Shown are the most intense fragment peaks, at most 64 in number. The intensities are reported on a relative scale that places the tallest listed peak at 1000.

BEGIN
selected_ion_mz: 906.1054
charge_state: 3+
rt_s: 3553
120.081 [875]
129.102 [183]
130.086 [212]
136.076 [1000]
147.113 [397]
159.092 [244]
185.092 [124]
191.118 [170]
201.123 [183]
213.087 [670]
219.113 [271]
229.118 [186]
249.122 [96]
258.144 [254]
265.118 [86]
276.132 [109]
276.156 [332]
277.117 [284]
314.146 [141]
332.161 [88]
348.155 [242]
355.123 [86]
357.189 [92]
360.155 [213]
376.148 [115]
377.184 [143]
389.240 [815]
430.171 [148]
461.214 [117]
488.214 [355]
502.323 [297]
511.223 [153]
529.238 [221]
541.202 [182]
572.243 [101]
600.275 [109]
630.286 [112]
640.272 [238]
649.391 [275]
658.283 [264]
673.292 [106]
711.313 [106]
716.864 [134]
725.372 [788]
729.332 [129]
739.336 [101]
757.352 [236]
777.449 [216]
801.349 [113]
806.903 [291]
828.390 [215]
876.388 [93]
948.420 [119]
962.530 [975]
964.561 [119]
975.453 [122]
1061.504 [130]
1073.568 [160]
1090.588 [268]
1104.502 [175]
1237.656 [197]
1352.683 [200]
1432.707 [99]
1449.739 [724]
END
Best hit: VEN(+0.98)GAWVAFEYPDFQGQQFILEK
Match confidence: strong
Other contenders: none found
Theoretical neutral mass: 2715.2857 Da; Error: +3.2 ppm; Matched intensity: 88%; Protein: Beta-crystallin A2 (CRYBA2, P26444); Organism: Bos taurus; Precursor neutral mass: 2715.294 Da; Stretches of unproven order: V1-E2, N3-W6, G16-Q17
Fragment matches: 120.081 -> imm F; 129.102 -> y1-H2O; 130.086 -> y1-NH3; 136.076 -> imm Y; 147.113 -> y1; 159.092 -> imm W; 185.092 -> PD-CO internal; 191.118 -> AF-CO internal; 201.123 -> a2; 213.087 -> PD internal; 219.113 -> AF internal; 229.118 -> b2; 249.122 -> FE-CO internal; 258.144 -> y2-H2O; 276.132 -> FQ internal; 276.156 -> y2; 277.117 -> FE internal; 314.146 -> QGQ internal; 348.155 -> AFE internal; 357.189 -> AWV internal; 360.155 -> PDF internal; 376.148 -> YPD internal; 389.240 -> y3; 430.171 -> N(+0.98)GAW internal; 461.214 -> FQGQ internal; 488.214 -> PDFQ internal; 502.323 -> y4; 630.286 -> a6; 640.272 -> b6-H2O; 649.391 -> y5; 658.283 -> b6; 673.292 -> PDFQGQ internal; 716.864 -> y12-NH3(2+); 725.372 -> y12(2+); 739.336 -> b7-H2O; 757.352 -> b7; 777.449 -> y6; 806.903 -> y13(2+); 828.390 -> b8; 962.530 -> y8; 975.453 -> b9; 1073.568 -> y9-NH3; 1090.588 -> y9; 1104.502 -> b10; 1237.656 -> y10; 1352.683 -> y11; 1432.707 -> y12-NH3; 1449.739 -> y12

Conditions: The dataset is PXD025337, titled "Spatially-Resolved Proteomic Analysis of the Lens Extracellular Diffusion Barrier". The sample analysed here came from Bos taurus. The study characterises proteins that may form the extracellular diffusion barrier in the bovine lens. Three regions of the lens cortex, defined by dye penetration, were isolated by laser capture microdissection. Soluble and insoluble protein fractions from each region were compared by quantitative proteomics. enzyme=trypsin. Instrument: Q Exactive Plus; fragmentation: HCD.